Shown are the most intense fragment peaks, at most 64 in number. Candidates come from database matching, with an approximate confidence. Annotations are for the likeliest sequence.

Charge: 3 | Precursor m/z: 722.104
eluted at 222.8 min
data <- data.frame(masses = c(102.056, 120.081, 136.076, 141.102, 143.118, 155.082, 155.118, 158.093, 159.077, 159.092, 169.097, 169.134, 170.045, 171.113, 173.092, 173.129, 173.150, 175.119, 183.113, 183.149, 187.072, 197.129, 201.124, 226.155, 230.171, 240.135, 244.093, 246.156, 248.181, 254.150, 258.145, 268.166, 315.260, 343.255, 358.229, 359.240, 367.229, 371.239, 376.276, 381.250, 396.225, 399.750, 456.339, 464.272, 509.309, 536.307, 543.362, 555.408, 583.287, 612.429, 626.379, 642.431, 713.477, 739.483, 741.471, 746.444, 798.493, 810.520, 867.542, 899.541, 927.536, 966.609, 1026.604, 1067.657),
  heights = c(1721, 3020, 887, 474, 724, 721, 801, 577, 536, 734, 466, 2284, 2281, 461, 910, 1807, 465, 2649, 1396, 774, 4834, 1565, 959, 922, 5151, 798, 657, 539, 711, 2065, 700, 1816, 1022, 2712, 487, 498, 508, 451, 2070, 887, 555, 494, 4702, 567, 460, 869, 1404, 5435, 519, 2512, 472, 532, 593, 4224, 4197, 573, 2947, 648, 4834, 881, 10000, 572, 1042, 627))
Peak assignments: 175.12 -> y1, 246.16 -> y2, 359.24 -> y3, 543.36 -> y5, 642.43 -> y6, 739.48 -> y7, 810.52 -> y8, 867.54 -> y9, 966.61 -> y10, 1067.66 -> y11, 343.26 -> b1, 456.34 -> b2, 555.41 -> b3, 612.43 -> b4, 741.47 -> b5, 798.49 -> b6, 927.54 -> b7, 1026.60 -> b8, 158.09 -> y1-NH3, 315.26 -> a1, 713.48 -> a5, 899.54 -> a7, 141.10 -> AP-CO internal, 143.12 -> VA-CO internal, 155.08 -> AT-H2O internal, 159.08 -> GE-CO internal, 169.10 -> AP internal, 169.13 -> PV-CO internal, 171.11 -> VA internal, 173.09 -> AT internal, 173.13 -> TV-CO internal, 183.11 -> TV-H2O internal, 187.07 -> GE internal, 197.13 -> PV internal, 201.12 -> TV internal, 240.14 -> TVG-H2O internal, 244.09 -> GEG internal, 258.15 -> TVG internal, 268.17 -> APV internal, 381.25 -> PVAL internal, 102.06 -> immonium E, 230.17 -> intact tag
Top candidate: (tmt)-ILVGEGEVATVGAPVALLAR
Confidence: 99%
Modified residues: a TMT 6/10/11-plex tag on the N-terminus
Elemental formula: C95[13C]4H171N24[15N]O28
Bond coverage: 18 of 19
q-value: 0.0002
Source protein: Dihydrolipoamide acetyltransferase component of pyruvate dehydrogenase complex (EHUX00137_LOCUS40057, A0A7S3TKA3)
Location: 239-258
Observed mass: 2163.290 Da

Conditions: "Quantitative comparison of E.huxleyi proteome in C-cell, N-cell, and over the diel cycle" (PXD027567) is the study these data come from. The sample was obtained from Emiliania huxleyi. Enzyme: trypsin. Fragmentation: HCD; instrument: Q Exactive HF.